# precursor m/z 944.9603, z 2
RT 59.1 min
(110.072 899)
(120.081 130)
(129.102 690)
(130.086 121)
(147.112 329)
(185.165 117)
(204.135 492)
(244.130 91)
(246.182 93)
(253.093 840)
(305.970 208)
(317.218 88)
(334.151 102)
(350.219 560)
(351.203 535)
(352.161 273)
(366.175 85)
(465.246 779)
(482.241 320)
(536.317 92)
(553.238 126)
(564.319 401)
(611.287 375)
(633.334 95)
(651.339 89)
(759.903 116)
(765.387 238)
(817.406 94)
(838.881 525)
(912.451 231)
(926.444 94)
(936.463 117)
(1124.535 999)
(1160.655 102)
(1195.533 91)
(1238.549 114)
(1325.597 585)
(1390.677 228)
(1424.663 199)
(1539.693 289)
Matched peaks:
- y1, 147.112
- y2, 204.135
- y3, 351.203
- y4, 482.241
- y5, 611.287
- y8, 912.451
- y10, 1124.535
- y11, 1238.549
- y12, 1325.597
- y13, 1424.663
- y14, 1539.693
- y15++, 838.881
- b3, 350.219
- b4, 465.246
- b5, 564.319
- b6, 651.339
- b7, 765.387
- y1-H2O, 129.102
- y1-NH3, 130.086
- b6-H2O, 633.334
- a2, 185.165
- a5, 536.317
- precursor-NH3++, 936.463
- internal HD, 253.093
- internal HDV, 352.161
- internal IHD, 366.175
- immonium H, 110.072
- immonium F, 120.081
Ranking: {"VIHDVSNPDTSIEMFGK": "99%"}
Molecular formula: C82H129N21O28S
Theoretical neutral mass: 1887.9037 Da
Explained intensity: 88%
Precursor neutral mass: 1887.906 Da
Residues whose order the peaks leave open: V1-I2, P8-D9, T10-I12

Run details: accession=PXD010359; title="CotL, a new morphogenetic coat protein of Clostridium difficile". The sample under study is from Clostridioides difficile 630. The study characterises CotL, a spore coat protein of Clostridioides difficile needed for assembly of the spore coat and exosporium. Shotgun proteomics of purified spores was used to identify spore proteins. Only one run, from strain 630 spores, is deposited here. The sample: strain: 630; material: spores; extract: total spore proteins, urea 8 M. Proteins were cut into peptides with trypsin. Instrument: Q Exactive HF; fragmentation: HCD.